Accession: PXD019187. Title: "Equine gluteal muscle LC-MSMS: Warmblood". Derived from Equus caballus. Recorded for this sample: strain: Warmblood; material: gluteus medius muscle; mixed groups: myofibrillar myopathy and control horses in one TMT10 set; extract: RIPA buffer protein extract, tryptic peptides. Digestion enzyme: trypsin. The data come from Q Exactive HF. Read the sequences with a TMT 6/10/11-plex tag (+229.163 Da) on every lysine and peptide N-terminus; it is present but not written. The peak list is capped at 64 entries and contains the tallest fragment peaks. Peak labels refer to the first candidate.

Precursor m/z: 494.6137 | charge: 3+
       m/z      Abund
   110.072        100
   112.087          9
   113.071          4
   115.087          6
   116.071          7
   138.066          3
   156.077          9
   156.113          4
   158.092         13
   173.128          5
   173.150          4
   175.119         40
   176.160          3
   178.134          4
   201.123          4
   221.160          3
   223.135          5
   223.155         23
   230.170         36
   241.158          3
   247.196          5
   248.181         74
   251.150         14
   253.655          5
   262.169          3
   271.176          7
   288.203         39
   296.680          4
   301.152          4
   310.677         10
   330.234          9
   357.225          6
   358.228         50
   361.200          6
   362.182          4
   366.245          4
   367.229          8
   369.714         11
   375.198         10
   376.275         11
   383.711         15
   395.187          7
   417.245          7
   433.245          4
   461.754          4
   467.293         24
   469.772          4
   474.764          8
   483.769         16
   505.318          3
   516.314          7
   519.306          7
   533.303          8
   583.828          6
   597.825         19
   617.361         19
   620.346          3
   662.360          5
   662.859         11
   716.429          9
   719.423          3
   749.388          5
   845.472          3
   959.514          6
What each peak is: 110.072: imm(H), 112.087: imm(R-NH3), 158.092: y1-NH3, 173.128: internal VT-CO, 175.119: y1, 201.123: internal VT, 230.170: tag ion, 253.655: b2-NH3²⁺, 262.169: b2²⁺, 271.176: y2-NH3, 288.203: y2, 310.677: b3-NH3²⁺, 367.229: b1, 375.198: b4-NH3²⁺, 383.711: b4²⁺, 417.245: y3, 433.245: b5²⁺, 474.764: b6-H2O²⁺, 483.769: b6²⁺, 505.318: b2-H2O, 516.314: y4, 533.303: b7²⁺, 597.825: b8²⁺, 617.361: y5, 620.346: b3-NH3, 716.429: y6, 749.388: b4-NH3, 845.472: y7, 959.514: y8
First choice: HRNEVTVELR (prob. 99%)
Mods: only the fixed ones
Molecular formula: C60[13C]4H109N20[15N]O19
Calculated monoisotopic mass: 1480.8313 Da
Explained intensity: 54%
Protein's organism: Equus caballus
Measured neutral mass: 1480.819 Da
Residues the ladder does not order: none